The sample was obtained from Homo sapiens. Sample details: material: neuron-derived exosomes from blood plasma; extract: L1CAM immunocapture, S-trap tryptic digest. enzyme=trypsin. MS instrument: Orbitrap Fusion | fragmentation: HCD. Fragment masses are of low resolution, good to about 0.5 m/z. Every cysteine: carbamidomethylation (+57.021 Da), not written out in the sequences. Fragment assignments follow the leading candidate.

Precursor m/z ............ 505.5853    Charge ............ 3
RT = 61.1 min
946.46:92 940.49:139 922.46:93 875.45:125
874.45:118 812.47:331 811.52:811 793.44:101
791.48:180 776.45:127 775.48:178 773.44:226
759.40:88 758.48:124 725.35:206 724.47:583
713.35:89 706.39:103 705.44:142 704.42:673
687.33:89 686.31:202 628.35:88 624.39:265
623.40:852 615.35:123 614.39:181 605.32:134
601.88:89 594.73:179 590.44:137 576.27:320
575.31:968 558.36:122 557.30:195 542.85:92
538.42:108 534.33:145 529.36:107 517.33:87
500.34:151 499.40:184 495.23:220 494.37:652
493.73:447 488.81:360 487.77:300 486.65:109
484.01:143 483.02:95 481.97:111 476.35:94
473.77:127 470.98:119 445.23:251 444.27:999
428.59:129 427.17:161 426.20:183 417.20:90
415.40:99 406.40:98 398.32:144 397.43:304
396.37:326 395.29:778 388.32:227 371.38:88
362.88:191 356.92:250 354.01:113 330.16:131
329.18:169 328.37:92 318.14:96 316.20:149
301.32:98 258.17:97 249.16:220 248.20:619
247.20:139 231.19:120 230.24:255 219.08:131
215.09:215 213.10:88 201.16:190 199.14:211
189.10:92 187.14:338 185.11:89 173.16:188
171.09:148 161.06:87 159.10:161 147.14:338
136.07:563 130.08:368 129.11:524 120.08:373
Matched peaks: 444.27 -> b4+, 575.31 -> b5+, 623.40 -> y5+, 811.52 -> y7+, 395.29 -> y3+, 704.42 -> b6+, 494.37 -> y4+, 248.20 -> y2+, 724.47 -> y6+, 129.11 -> y1-H2O+, 120.08 -> immonium F, 147.14 -> y1+, 812.47 -> y7+ isotope, 576.27 -> b5+ isotope, 624.39 -> y5+ isotope, 230.24 -> b2+, 445.23 -> b4+ isotope, 773.44 -> b7-H2O+, 495.23 -> y4+ isotope, 725.35 -> y6+ isotope, 557.30 -> b5-H2O+, 362.88 -> y6++, 791.48 -> b7+, 329.18 -> b3+, 705.44 -> b6+ isotope, 940.49 -> y8+, 470.98 -> y8++, 406.40 -> y7++, 301.32 -> a3+, 476.35 -> y4-H2O+
Leading candidate: KTVDMESTEVFTK - secure
Mods: none
Chemical formula: C65H107N15O24S
Precursor error: +0.4 ppm
Explained intensity: 51%
Bond coverage: 11 of 12
Protein: Alpha-S2-casein (CSN1S2, P02663)